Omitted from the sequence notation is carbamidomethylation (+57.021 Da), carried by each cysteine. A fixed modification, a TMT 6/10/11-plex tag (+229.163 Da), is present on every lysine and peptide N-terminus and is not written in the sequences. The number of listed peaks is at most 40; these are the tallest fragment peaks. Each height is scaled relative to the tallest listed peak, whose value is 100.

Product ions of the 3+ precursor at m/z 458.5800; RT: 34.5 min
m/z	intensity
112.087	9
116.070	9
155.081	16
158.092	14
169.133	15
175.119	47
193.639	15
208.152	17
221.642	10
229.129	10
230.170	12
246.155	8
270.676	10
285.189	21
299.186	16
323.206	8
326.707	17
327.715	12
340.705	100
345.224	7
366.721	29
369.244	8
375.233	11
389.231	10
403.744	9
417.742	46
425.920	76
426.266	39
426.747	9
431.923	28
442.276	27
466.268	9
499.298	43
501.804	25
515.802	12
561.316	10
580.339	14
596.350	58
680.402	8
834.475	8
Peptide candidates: {"RGPGT(ph)PGPVAR": "firm, 99%"}
Modifications: phosphorylation on T5
Formula: C53[13C]4H98N18[15N]O18P
Calculated mass: 1372.7179 Da
Precursor error: +0.2 ppm
Matched intensity: 73%
Protein: ADP-ribosylation factor-like protein 6-interacting protein 6 (ARL6IP6, Q8N6S5)
Location: 15-25
Species: Homo sapiens
Observed mass: 1372.718 Da
Peak labels:
112.087	9	imm(R-NH3)
116.070	9	unassigned
155.081	16	GP internal
158.092	14	y1-NH3
169.133	15	unassigned
175.119	47	y1
193.639	15	b1^2+
208.152	17	unassigned
221.642	10	y4^2+
229.129	10	y2-NH3
230.170	12	whole tag
246.155	8	y2
270.676	10	b3^2+
285.189	21	unassigned
299.186	16	b4^2+
323.206	8	unassigned
326.707	17	unassigned
327.715	12	unassigned
340.705	100	b5-H3PO4^2+
345.224	7	y3
366.721	29	unassigned
369.244	8	unassigned
375.233	11	unassigned
389.231	10	b6-H3PO4^2+
403.744	9	unassigned
417.742	46	b7-H3PO4^2+
425.920	76	parent-H3PO4^3+
426.266	39	b2-NH3
426.747	9	unassigned
431.923	28	unassigned
442.276	27	y4
466.268	9	b8-H3PO4^2+
499.298	43	y5
501.804	25	unassigned
515.802	12	b9-H3PO4^2+
561.316	10	unassigned
580.339	14	b4-NH3
596.350	58	y6
680.402	8	b5-H3PO4
834.475	8	b7-H3PO4

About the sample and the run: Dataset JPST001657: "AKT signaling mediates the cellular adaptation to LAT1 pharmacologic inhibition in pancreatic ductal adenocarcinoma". organism=Homo sapiens. Digestion was done with trypsin. Note that the instrument was Q Exactive.